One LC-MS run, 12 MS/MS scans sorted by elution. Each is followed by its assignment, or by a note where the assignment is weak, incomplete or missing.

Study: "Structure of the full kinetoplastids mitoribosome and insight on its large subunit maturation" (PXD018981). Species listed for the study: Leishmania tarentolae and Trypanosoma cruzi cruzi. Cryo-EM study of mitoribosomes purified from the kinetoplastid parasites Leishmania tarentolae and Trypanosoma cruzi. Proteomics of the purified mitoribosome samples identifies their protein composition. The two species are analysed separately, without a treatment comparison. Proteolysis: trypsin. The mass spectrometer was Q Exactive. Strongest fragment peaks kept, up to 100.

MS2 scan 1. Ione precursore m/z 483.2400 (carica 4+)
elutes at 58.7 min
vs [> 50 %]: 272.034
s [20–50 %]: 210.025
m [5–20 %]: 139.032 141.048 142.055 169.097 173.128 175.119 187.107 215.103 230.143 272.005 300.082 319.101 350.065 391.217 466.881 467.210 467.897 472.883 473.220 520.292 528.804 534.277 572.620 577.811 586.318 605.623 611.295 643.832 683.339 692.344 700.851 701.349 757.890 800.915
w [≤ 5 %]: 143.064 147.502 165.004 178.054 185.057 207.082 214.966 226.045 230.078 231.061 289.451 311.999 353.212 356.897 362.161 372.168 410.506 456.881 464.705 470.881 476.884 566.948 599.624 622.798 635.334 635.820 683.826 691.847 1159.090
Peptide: VDNSLN(deam)DDAIRQEQRR
ID confidence: leaning, 70%
Lower-ranked matches: VDN(deam)SLNDDAIRQEQRR, doubtful, 30%
Localization is not certain.
Annotated peaks for the leading candidate:
m/z 175.12: y1
m/z 187.11: a2
m/z 215.10: b2
m/z 230.14: y3++
m/z 391.22: y9+++
m/z 467.90: y11+++
m/z 520.29: y8-NH3++
m/z 528.80: y8++
m/z 572.62: y14+++
m/z 577.81: y9-NH3++
m/z 586.32: y9++
m/z 643.83: y10++
m/z 692.34: y11-H2O++
m/z 701.35: y11++
m/z 757.89: y12++

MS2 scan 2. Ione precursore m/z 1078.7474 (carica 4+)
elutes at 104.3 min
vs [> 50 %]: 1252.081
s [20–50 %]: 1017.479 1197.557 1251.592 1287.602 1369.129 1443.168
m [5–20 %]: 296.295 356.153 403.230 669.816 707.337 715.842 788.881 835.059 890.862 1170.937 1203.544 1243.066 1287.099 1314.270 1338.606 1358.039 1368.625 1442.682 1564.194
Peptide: GGSATTAEQKQQNQFYAPENQPISMHRN(deam)NISYMADVER
ID confidence: tentative, 40%
Lower-ranked matches: GGSATTAEQKQQNQFYAPENQPISMHRNN(deam)ISYMADVER, doubtful, 15%
Localization is not certain.
Annotated peaks for the leading candidate:
m/z 356.15: b5-H2O
m/z 403.23: y3
m/z 1017.48: y17++
m/z 1197.56: y10
m/z 1243.07: y21-NH3++
m/z 1251.59: y21++
m/z 1287.10: y22++
m/z 1287.60: y22++ M+1
m/z 1368.63: y23++
m/z 1369.13: y23++ M+1

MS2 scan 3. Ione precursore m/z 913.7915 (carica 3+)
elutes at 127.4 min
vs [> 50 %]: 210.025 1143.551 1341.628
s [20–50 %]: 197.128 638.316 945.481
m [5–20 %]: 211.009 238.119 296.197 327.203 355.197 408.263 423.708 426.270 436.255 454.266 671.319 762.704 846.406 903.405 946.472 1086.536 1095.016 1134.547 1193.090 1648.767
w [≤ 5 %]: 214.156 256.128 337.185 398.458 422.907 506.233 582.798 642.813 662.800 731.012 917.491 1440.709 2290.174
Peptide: GTPVVPPLQSN(deam)AHVPQNVSFYEMAR
ID confidence: leaning, 80%
Lower-ranked matches: GTPVVPPLQ(deam)SNAHVPQNVSFYEMAR, doubtful, 10%
Localization is not certain.
Annotated peaks for the leading candidate:
m/z 197.13: int. PV
m/z 238.12: b3-H2O
m/z 256.13: b3
m/z 296.20: int. PVV
m/z 327.20: a4
m/z 337.19: b4-H2O
m/z 355.20: b4
m/z 426.27: a5
m/z 436.26: b5-H2O
m/z 454.27: b5
m/z 506.23: y4
m/z 638.32: int. PPLQSN(deam)
m/z 662.80: y11-NH3++
m/z 671.32: y11++
m/z 903.41: y7
m/z 1095.02: y19++
m/z 1134.55: y20-H2O++
m/z 1143.55: y20++
m/z 1193.09: y21++
m/z 1341.63: y11
m/z 1440.71: y12
m/z 1648.77: y14

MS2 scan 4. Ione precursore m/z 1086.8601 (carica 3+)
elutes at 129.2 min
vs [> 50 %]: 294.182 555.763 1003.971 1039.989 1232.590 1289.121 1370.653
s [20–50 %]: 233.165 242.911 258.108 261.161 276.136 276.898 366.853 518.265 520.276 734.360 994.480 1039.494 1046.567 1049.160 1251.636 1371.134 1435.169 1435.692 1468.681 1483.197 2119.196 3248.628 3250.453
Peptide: IFQEYIEEKAPGAWQLEDERSMSPEFK as its M+1 isotope
ID confidence: fairly confident, 90%
Monoisotopic mass: 3256.5387 Da
Matched intensity: 63%
Stretches of unproven order: I1-F2, E7-K9, P11-D18, E19-S23, P24-E25, F26-K27
Annotated peaks:
m/z 233.17: a2
m/z 258.11: int. QE
m/z 261.16: b2
m/z 276.14: int. FQ
m/z 294.18: y2
m/z 518.27: b4
m/z 520.28: y4
m/z 555.76: y9++
m/z 1003.97: y17++
m/z 1039.49: y18++
m/z 1039.99: y18++ M+1
m/z 1232.59: y21++
m/z 1251.64: b10
m/z 1289.12: y22++
m/z 1370.65: y23++
m/z 1435.17: y24++

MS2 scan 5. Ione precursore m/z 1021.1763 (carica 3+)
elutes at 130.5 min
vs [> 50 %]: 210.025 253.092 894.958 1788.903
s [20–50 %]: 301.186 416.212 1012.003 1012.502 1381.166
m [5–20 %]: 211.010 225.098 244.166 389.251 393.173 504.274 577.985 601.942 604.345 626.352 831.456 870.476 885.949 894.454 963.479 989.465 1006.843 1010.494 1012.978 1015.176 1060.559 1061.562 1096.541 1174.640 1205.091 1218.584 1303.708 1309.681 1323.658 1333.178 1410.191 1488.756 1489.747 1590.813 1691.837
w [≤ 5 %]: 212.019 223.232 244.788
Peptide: AVQDRANEFHVRYFEDITPFPLN(deam)GPK
ID confidence: tentative, 60%
Annotated peaks:
m/z 244.17: y2
m/z 301.19: y3
m/z 416.21: y4
m/z 626.35: y6
m/z 870.48: y8
m/z 989.47: b16++
m/z 1015.18: p-H2O+++
m/z 1096.54: b18++
m/z 1218.58: b20++
m/z 1323.66: b22++
m/z 1381.17: b23++

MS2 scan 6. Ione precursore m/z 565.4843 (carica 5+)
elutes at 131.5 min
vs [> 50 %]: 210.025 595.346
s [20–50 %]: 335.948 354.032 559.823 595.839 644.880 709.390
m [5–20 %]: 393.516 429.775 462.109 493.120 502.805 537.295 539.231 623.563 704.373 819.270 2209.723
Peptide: AGPFGRPDEYDAEEVANFVRADLKR as its M+1 isotope
ID confidence: tentative, 60%
Annotated peaks:
m/z 502.81: y8++
m/z 559.82: y9++
m/z 595.35: y10++
m/z 644.88: y11++

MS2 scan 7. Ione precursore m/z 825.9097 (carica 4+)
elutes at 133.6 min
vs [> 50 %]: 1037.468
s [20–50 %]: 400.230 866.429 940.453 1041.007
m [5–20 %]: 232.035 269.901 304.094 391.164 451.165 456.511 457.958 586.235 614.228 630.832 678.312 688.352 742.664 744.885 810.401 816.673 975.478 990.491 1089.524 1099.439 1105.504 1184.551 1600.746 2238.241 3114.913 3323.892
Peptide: LKASQNTC(cam)AMLTTFNEIDMTPLIEMRNR as its M+2 isotope
ID confidence: fairly confident, 90%
Monoisotopic mass: 3297.5978 Da
Matched intensity: 30%
Stretches of unproven order: L1-M10, T13-F14, N15-E16, M19-P21, L22-R28
Annotated peaks:
m/z 391.16: int. FNE
m/z 630.83: y10++
m/z 688.35: y11++
m/z 744.89: y12++
m/z 866.43: y14++
m/z 990.49: y16++
m/z 1041.01: y17++
m/z 1105.50: b10
m/z 1184.55: b21++

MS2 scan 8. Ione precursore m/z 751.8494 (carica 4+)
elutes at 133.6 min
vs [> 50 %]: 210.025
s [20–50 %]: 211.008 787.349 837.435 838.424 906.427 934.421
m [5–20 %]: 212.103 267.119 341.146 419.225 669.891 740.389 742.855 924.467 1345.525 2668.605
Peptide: EREWWFPNEMLDVTNMSPGSNHGLR as its M+2 isotope
ID confidence: fairly confident, 90%
Monoisotopic mass: 3001.3599 Da
Matched intensity: 53%
Stretches of unproven order: E1-R2, E3-W5, P7-L11, D12-M16, G19-R25
Annotated peaks:
m/z 212.10: int. PN
m/z 341.15: int. PNE
m/z 419.23: y8++
m/z 740.39: y7
m/z 742.86: y14++
m/z 787.35: b5
m/z 837.44: y8
m/z 906.43: y23+++
m/z 924.47: y9
m/z 934.42: b6

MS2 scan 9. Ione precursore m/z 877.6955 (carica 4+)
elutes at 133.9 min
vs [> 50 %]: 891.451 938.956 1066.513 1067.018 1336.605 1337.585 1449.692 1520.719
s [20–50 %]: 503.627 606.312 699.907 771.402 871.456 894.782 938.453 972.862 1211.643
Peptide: VLEDQAKLVNTYGQAAVNAALGDSWDAVSDKEK as its M+2 isotope
ID confidence: fairly confident, 90%
Monoisotopic mass: 3504.7373 Da
Matched intensity: 72%
Stretches of unproven order: V1-T11, G13-A15, A16-A19, G22-W25, D26-V28, S29-K33
Annotated peaks:
m/z 606.31: y5
m/z 771.40: b14-H2O++
m/z 891.45: y8
m/z 938.45: y18++
m/z 938.96: y18++ M+1
m/z 1066.51: y21++
m/z 1067.02: y21++ M+1
m/z 1211.64: b11
m/z 1336.61: y12
m/z 1449.69: y13
m/z 1520.72: y14

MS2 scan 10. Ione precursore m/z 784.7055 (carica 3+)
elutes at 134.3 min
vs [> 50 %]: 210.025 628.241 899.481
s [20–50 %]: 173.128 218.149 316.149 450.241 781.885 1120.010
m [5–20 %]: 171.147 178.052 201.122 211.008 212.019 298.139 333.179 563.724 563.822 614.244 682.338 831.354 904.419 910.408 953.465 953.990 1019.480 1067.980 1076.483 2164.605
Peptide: ISDMVEDAGGLEVVPGLGELDAK plus a potassium ion in place of a proton (+37.956 Da), site not determined
ID confidence: tentative, 40%
Annotated peaks:
m/z 173.13: a2
m/z 201.12: b2
m/z 218.15: y2
m/z 298.14: b3-H2O
m/z 316.15: b3
m/z 333.18: y3
m/z 450.24: y9++
m/z 781.89: y16++
m/z 899.48: y9
m/z 953.47: y19++
m/z 1067.98: y21-NH3++
m/z 1076.48: y21++
m/z 1120.01: y22++

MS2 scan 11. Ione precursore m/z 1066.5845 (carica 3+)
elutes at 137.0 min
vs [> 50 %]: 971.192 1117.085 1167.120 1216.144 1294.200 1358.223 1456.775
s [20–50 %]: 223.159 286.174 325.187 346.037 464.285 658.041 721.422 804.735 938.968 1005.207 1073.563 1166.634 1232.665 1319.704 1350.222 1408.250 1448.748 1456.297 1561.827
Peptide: LATPVQGVVVSAVVSDLLESGADVSEAKKAEK as its M+1 isotope
ID confidence: fairly confident, 90%
Monoisotopic mass: 3195.7238 Da
Matched intensity: 71%
Stretches of unproven order: L1-T3, P4-V5, G7-V8, A12-V14, S15-L17, G21-K32
Annotated peaks:
m/z 286.17: b3
m/z 325.19: int. PVQ
m/z 464.29: b5-H2O
m/z 938.97: y18++
m/z 971.19: y29+++
m/z 1073.56: y21++
m/z 1117.09: y22++
m/z 1166.63: y23++
m/z 1216.14: y24++
m/z 1232.67: y12
m/z 1294.20: y26++
m/z 1319.70: y13
m/z 1358.22: y27++
m/z 1448.75: y14
m/z 1456.30: y29++
m/z 1561.83: y15

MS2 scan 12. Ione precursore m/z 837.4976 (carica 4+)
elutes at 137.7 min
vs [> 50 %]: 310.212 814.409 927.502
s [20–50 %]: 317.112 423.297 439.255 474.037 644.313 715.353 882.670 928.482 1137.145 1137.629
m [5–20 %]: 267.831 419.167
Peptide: LVPVLLPLLDPPIAKGVNVSAAQLIVASGHTSR as its M+1 isotope
ID confidence: tentative, 60%
Annotated peaks:
m/z 310.21: b3
m/z 423.30: int. PVLL
m/z 439.26: int. PLLD
m/z 644.31: y6
m/z 715.35: y7
m/z 814.41: y8
m/z 927.50: y9
m/z 1137.15: y23++